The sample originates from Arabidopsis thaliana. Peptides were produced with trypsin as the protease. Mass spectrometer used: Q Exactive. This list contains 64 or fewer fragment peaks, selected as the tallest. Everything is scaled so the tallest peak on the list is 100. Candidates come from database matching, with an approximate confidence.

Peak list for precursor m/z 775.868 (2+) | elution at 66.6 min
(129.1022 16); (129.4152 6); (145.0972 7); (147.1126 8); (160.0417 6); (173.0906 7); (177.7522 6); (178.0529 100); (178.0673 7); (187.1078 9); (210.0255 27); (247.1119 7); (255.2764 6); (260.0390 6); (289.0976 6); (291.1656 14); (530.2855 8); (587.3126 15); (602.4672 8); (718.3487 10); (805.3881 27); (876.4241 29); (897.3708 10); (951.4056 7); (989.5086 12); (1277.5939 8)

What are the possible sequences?
TATC(+57.02)QLASMGPAASGK [99%]

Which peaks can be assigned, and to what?
876.4241	y10
805.3881	y9
129.1022	y1-18
587.3126	y7
291.1656	y3
989.5086	y11
718.3487	y8
187.1078	y2-17
530.2855	y6
1277.5939	y13
147.1126	y1
173.0906	b2
145.0972	a2
289.0976	internal C(+57.02)Q

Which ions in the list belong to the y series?
y1, y3, y6, y7, y8, y9, y10, y11 and y13.